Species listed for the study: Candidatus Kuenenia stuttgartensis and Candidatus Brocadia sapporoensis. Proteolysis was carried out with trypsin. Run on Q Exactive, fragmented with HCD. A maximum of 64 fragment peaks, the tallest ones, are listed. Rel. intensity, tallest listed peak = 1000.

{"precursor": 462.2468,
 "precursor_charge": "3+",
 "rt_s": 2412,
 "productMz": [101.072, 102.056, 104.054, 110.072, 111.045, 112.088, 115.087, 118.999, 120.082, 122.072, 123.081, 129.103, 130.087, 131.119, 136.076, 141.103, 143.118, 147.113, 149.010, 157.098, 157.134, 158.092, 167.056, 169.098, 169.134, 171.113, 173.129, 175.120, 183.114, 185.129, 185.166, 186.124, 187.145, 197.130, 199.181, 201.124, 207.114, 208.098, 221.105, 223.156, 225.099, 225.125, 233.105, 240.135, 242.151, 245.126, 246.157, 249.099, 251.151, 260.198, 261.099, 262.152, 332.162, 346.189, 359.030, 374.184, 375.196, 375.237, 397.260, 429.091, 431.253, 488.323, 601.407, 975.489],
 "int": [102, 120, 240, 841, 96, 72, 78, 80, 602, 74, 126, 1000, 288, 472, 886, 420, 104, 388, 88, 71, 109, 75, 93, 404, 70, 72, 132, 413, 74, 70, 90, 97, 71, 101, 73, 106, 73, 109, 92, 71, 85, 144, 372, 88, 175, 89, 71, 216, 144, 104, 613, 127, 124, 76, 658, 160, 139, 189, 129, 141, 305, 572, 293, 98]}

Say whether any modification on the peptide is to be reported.
No, none.

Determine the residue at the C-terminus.
Lysine, K.

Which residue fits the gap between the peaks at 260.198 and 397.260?
The gap comes to 137.062. The residue that fits is histidine (H), residue mass 137.059.

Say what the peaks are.
147.11 [y1]; 260.20 [y2]; 397.26 [y3]; 975.49 [y7]; 242.15 [b2]; 129.10 [y1-H2O]; 130.09 [y1-NH3]; 225.13 [b2-NH3]; 332.16 [internal PAY]; 101.07 [immonium Q]; 104.05 [immonium M]; 110.07 [immonium H]; 120.08 [immonium F]; 136.08 [immonium Y]

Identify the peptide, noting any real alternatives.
{"LQPAYMFHHLK": "almost certain"}

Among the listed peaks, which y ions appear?
y1, y2, y3 and y7.

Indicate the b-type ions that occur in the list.
b2.

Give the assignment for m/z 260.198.
m/z 260.198: y2, the last 2 residues (LK), charge 1+.